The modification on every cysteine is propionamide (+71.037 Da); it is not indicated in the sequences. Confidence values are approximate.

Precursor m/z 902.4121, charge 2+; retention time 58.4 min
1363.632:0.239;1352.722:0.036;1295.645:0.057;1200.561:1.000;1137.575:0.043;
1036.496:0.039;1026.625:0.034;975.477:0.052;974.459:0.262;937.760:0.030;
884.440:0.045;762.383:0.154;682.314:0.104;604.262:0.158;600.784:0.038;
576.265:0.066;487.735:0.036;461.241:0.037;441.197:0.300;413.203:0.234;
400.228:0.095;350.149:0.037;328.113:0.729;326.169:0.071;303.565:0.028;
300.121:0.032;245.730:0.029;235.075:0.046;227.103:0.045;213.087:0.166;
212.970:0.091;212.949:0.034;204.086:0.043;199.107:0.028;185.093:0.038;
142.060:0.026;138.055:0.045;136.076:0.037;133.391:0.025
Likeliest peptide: DPDIYPEPDSFQPQR - almost certain
Modifications: none
Formula: C80H114N20O28
Theoretical neutral mass: 1802.8111 Da
Explained intensity: 83%
Cleavages seen: 7 of 14
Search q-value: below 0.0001
Organism: Bos taurus
Order taken from the database: D1-P2, P6-E7, P8-D9, S10-Q12, P13-R15
Peaks accounted for: 136.076 = imm Y | 185.093 = a2 | 199.107 = internal-PE-CO | 213.087 = b2 | 227.103 = internal-PE | 300.121 = a3 | 326.169 = internal-PDI | 328.113 = b3 | 400.228 = y3 | 413.203 = a4 | 441.197 = b4 | 487.735 = y8++ | 576.265 = a5 | 600.784 = y10++ | 604.262 = b5 | 682.314 = y11++ | 762.383 = y6 | 974.459 = y8 | 1200.561 = y10 | 1363.632 = y11

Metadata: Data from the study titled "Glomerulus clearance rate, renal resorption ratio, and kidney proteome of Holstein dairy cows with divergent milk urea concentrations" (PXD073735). The sample analysed here came from Bos taurus. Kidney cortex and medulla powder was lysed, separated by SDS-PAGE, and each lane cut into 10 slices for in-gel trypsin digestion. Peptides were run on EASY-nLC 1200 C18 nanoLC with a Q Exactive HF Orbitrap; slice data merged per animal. Experimental condition: strain: German Holstein; material: kidney cortex and medulla; medium: total mixed ration, 15% crude protein. Cleaved with trypsin. Instrument: Q Exactive HF.